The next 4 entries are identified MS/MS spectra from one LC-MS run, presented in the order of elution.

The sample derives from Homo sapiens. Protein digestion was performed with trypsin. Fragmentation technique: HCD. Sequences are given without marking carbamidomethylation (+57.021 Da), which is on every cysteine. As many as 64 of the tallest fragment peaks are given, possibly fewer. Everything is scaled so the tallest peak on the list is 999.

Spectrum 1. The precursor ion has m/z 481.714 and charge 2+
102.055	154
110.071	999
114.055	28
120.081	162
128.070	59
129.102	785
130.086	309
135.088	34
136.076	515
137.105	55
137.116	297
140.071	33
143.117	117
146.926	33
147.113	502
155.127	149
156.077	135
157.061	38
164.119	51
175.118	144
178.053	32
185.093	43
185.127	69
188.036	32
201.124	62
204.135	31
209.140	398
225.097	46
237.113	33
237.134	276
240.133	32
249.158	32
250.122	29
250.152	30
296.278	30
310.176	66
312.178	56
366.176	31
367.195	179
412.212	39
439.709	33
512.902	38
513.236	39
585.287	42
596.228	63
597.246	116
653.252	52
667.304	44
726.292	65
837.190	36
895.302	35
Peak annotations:
- 102.055: Imm-E
- 110.071: Imm-H
- 129.102: y1-H2O
- 130.086: y1-NH3
- 136.076: Imm-Y
- 147.113: y1
- 209.140: a2
- 237.134: b2
- 310.176: y2
- 366.176: b3
- 367.195: y3
- 596.228: b5
- 597.246: y5
- 653.252: b6
- 726.292: y6
Proposed sequence: HVEN[+0.9840]DGYK, 0.98
Taxon: Homo sapiens

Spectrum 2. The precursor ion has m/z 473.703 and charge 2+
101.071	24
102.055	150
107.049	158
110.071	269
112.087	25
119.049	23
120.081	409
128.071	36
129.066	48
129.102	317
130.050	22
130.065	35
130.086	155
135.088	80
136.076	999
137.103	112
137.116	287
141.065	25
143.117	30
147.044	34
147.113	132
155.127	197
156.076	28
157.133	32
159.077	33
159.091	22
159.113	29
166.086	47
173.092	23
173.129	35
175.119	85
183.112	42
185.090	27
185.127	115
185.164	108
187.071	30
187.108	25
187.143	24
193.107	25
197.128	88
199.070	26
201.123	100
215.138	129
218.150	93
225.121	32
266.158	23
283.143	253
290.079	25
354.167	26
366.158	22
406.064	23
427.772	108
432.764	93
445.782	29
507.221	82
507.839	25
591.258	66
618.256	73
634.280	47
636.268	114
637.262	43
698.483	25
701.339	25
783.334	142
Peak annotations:
- 102.055: Imm-E
- 120.081: Imm-F
- 129.102: y1-H2O
- 130.086: y1-NH3
- 136.076: Imm-Y
- 147.113: y1
- 201.123: y2-NH3
- 218.150: y2
- 283.143: a2
- 290.079: internal EC
- 507.221: y4
- 618.256: y5-H2O
- 636.268: y5
- 783.334: y6
Proposed sequence: YFECQ[+0.9840]AK, 0.99
Taxon: Homo sapiens

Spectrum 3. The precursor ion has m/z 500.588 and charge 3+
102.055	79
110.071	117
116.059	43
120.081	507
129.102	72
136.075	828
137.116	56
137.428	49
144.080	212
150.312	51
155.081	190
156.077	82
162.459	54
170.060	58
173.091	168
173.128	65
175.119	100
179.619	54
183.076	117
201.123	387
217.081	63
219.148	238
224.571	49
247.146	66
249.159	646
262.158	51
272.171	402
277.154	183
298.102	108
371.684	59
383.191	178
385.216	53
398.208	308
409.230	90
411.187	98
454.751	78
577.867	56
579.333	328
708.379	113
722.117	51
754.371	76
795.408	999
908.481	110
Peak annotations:
- 102.055: a1
- 110.071: Imm-H
- 136.075: Imm-Y
- 173.091: a2
- 173.128: internal IS-CO
- 175.119: y1
- 183.076: b2-H2O
- 201.123: internal IS
- 217.081: internal SE
- 249.159: internal LY-CO
- 272.171: y2
- 277.154: internal LY
- 298.102: b3-H2O
- 398.208: y7^2
- 409.230: y3
- 411.187: b4-H2O
- 454.751: y8^2
- 579.333: y5
- 708.379: y6
- 795.408: y7
Proposed sequence: Q[+0.9840]ADLYISEGLHPR, 0.98

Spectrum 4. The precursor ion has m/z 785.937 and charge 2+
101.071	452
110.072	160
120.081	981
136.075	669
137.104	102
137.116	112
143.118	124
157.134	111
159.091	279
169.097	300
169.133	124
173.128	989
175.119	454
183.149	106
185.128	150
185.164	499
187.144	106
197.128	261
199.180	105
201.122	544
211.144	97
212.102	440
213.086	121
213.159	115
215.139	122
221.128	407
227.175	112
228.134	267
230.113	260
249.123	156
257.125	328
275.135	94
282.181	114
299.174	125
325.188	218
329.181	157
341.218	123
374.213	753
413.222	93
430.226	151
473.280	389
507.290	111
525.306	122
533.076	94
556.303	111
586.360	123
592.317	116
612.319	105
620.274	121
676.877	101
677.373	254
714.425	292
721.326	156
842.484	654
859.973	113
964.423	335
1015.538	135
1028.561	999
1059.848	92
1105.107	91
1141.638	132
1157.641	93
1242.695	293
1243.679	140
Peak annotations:
- 101.071: Imm-Q
- 159.091: Imm-W
- 173.128: a2
- 175.119: y1
- 185.164: internal LV-CO
- 187.144: internal TL-CO
- 197.128: internal TL-H2O
- 201.122: b2
- 212.102: internal QT-H2O
- 213.159: internal LV
- 215.139: internal TL
- 228.134: internal VQ
- 230.113: internal QT
- 257.125: internal QQ
- 329.181: b3
- 341.218: internal QLV
- 374.213: y3
- 430.226: b4
- 473.280: y4
- 525.306: b5-H2O
- 586.360: y5
- 676.877: y11-H2O^2
- 677.373: y11-NH3^2
- 714.425: y6
- 842.484: y7
- 1028.561: y8
- 1141.638: y9
- 1242.695: y10
Proposed sequence: TVQTLWQQLVAQR, 0.99
Taxon: Homo sapiens